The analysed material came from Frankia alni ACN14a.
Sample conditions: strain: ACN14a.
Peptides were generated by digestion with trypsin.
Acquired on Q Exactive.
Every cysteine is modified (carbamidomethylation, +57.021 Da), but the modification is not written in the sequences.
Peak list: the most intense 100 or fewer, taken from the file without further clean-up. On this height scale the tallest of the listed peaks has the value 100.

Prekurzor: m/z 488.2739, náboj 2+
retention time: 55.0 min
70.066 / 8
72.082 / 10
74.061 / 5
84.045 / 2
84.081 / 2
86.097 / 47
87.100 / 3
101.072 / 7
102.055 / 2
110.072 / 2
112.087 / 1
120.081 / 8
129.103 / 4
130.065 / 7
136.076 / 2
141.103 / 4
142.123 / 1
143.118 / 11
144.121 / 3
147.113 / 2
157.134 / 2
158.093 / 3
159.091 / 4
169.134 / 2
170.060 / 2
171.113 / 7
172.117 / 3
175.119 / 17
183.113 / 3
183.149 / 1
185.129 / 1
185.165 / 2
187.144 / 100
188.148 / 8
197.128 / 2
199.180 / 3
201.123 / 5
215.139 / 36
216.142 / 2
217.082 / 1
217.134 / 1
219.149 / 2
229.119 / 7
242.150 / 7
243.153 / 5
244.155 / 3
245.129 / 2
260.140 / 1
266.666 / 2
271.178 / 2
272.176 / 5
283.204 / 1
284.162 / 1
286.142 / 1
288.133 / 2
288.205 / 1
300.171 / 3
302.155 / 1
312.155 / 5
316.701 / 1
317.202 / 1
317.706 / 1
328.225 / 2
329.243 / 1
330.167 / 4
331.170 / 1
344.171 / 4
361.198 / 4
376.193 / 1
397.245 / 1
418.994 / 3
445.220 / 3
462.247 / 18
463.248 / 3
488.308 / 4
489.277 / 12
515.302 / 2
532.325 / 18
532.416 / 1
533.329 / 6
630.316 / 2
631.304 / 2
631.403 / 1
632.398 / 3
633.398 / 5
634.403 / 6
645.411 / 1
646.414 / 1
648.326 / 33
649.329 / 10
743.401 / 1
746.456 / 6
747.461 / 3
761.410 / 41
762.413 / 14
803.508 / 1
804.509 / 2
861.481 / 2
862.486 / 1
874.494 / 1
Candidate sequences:
  TLLWTWR (99%)
Modifications: none
Intensity explained: 62%
Cleavages seen: 6 of 6
Species: Frankia alni
Measured neutral mass: 974.533 Da
Fragment ions:
175.119 → y1 +R
361.198 → y2 +W
462.247 → y3 +T
648.326 → y4 +W
761.410 → y5 +L
874.494 → y6 +L
215.139 → b2 +TL
328.225 → b3 +L
158.093 → y1-17
344.171 → y2-17
445.220 → y3-17
630.316 → y4-18
631.304 → y4-17
743.401 → y5-18
197.128 → b2-18
74.061 → a1
187.144 → a2
260.140 → internal WT-28
272.176 → internal LW-28
288.133 → internal WT
300.171 → internal LW
86.097 → imm(L/I)
112.087 → imm(R-17)
159.091 → imm(W)
87.100 → imm(L/I) isotope
188.148 → a2 isotope
216.142 → b2 isotope
463.248 → y3 isotope
649.329 → y4 isotope
762.413 → y5 isotope